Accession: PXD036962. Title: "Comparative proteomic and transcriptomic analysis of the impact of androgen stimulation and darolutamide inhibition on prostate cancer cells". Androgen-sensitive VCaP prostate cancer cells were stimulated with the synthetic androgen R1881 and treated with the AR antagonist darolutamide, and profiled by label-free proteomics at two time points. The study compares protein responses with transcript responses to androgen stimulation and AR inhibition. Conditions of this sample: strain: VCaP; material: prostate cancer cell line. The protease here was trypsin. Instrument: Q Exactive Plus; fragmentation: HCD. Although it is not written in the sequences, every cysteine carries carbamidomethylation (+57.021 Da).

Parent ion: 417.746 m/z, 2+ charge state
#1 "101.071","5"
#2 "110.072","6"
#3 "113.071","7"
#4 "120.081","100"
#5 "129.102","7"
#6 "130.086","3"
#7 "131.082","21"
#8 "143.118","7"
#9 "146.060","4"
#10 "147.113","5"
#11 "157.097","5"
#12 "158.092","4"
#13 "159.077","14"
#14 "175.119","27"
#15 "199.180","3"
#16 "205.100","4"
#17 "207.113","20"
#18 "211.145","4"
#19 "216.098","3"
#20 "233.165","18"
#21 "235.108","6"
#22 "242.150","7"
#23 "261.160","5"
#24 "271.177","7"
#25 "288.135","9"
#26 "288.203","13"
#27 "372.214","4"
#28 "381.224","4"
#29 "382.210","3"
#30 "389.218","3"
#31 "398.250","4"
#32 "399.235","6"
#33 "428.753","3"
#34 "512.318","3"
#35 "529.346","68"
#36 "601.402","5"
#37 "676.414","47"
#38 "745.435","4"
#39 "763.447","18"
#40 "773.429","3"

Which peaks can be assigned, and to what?
175.119 = y1; 288.203 = y2; 529.346 = y4; 676.414 = y5; 763.447 = y6; 159.077 = b2; 158.092 = y1-NH3; 271.177 = y2-NH3; 398.250 = y3-H2O; 399.235 = y3-NH3; 512.318 = y4-NH3; 745.435 = y6-H2O; 288.135 = b3-H2O; 131.082 = a2; 207.113 = int. SF-CO; 233.165 = int. FL-CO; 235.108 = int. SF; 242.150 = int. LQ; 261.160 = int. FL; 389.218 = int. FLQ; 101.071 = imm Q; 120.081 = imm F

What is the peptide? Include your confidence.
* ASFLQLR, near certain, 99%

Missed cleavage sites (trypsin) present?
Count: 0.

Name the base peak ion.
The signal at m/z 120.081 corresponds to imm F, namely the immonium ion of phenylalanine.

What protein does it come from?
Signal peptide peptidase-like 2B (SPPL2B, Q8TCT7), residues 62 to 68.